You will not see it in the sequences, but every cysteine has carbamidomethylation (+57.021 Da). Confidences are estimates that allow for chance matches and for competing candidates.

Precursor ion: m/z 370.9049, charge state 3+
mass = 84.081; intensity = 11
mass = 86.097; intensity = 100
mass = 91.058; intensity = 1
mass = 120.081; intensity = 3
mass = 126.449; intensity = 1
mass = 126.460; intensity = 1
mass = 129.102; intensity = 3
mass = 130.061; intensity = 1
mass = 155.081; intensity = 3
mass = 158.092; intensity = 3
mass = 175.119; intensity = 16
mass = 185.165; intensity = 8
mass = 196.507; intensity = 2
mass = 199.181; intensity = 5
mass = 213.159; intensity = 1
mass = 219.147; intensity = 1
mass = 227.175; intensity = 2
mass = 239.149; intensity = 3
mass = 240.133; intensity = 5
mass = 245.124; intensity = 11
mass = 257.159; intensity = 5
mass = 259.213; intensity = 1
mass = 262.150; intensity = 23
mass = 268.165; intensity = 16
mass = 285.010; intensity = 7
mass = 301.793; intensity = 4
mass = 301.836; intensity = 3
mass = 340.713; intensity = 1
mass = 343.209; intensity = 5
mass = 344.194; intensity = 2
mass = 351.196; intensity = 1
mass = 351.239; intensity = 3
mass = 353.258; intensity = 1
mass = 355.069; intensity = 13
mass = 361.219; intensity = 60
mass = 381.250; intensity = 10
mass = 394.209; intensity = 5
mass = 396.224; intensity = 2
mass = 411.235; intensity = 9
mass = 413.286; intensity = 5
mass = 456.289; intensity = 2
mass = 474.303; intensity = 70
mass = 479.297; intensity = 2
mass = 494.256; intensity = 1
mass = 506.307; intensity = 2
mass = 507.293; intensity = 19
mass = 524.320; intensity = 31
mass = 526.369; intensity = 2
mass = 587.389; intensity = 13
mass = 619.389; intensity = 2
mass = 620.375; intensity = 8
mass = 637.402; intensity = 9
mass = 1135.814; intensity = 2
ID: KQPGILLVSR
Assignment confidence: 0.99
Bond coverage: 7 of 9; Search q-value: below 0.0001; Observed mass: 1109.693 Da; Residues the ladder does not order: K1-Q2, P3-G4
Ions assigned:
84.081	imm K-17
86.097	imm L/I
120.081	b2-18^2+
155.081	PG internal
158.092	y1-17
175.119	y1
185.165	LV-28 internal
199.181	IL-28 internal
213.159	LV internal
227.175	IL internal
239.149	b2-18
240.133	b2-17
245.124	y2-17
257.159	b2
262.150	y2
268.165	PGI internal
343.209	y3-18
344.194	y3-17
361.219	y3
381.250	PGIL internal
394.209	b4-17
396.224	QPGI internal
411.235	b4
456.289	y4-18
474.303	y4
506.307	b5-18
507.293	b5-17
524.320	b5
587.389	y5
619.389	b6-18
620.375	b6-17
637.402	b6

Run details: Sample origin: Sordaria macrospora. Experimental condition: strain: R19027 (wild type); genotype: wild type; genome: PRJNA391581; material: mycelium; time: 7 days; medium: BMM liquid medium; method: trypsin digestion, pH 8. Enzyme used for proteolysis: trypsin.